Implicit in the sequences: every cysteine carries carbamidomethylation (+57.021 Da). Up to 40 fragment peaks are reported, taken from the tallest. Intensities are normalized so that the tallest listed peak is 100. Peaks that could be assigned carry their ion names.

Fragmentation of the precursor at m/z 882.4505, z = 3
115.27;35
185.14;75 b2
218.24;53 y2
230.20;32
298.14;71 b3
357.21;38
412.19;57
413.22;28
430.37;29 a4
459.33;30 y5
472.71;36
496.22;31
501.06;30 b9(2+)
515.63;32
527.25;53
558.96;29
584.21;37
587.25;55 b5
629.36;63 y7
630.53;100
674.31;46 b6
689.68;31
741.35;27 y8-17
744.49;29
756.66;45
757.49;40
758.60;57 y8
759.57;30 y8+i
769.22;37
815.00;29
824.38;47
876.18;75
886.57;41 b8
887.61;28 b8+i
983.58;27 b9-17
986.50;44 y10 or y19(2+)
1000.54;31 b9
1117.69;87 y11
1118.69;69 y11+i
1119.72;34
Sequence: AIICESIVNPCATVMDIEGIAAVAK
Certainty: 0.99
Modified residues: only the fixed ones
Molecular formula: C113H193N29O37S3
Calculated mass: 2644.3274 Da
Error: +0.8 ppm
Share of listed intensity explained: 51%
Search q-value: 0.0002
Observed mass: 2644.330 Da

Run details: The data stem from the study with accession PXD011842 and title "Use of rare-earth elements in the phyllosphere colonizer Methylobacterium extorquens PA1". The material is from Methylorubrum extorquens PA1. The sample: strain: PA1; material: bacterial cells. enzyme=trypsin. Instrument and fragmentation method: Orbitrap Fusion, HCD. Low-resolution MS/MS; allow 0.5 m/z on fragment masses.